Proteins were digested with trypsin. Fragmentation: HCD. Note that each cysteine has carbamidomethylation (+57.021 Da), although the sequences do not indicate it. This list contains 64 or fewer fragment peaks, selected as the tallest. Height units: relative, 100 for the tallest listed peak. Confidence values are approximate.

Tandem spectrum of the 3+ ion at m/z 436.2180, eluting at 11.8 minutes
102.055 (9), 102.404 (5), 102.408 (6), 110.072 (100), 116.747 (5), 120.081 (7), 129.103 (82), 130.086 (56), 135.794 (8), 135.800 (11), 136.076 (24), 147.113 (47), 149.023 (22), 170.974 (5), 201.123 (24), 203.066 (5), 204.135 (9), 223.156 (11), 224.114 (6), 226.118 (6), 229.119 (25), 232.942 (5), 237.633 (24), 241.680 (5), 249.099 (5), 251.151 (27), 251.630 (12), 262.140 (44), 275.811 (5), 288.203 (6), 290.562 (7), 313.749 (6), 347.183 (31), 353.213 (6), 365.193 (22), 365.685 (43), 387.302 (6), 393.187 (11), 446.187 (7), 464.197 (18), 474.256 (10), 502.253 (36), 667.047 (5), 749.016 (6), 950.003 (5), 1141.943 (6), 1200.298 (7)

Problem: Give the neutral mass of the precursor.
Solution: The m/z less the proton mass (1.00728), all multiplied by 3, is 1305.632 Da.

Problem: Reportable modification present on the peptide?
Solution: No modifications to list.

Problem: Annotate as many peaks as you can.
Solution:
| m/z | ion |
|---|---|
| 110.072 | imm(H) |
| 129.103 | y1-H2O |
| 130.086 | y1-NH3 |
| 147.113 | y1 |
| 262.140 | y2 |
| 365.685 | b6(2+) |
| 502.253 | b4 |
| 347.183 | b3-H2O |
| 251.151 | b2 |
| 229.119 | LD internal |
| 201.123 | IS internal |
| 365.193 | b3 |
| 464.197 | y4 |
| 251.630 | b4(2+) |
| 223.156 | a2 |
| 474.256 | a4 |
| 446.187 | y4-H2O |
| 203.066 | SD internal |

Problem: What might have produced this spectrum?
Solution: HLNHLDISDDK
Assignment confidence: confident, 99%
Lower-ranked matches: none in contention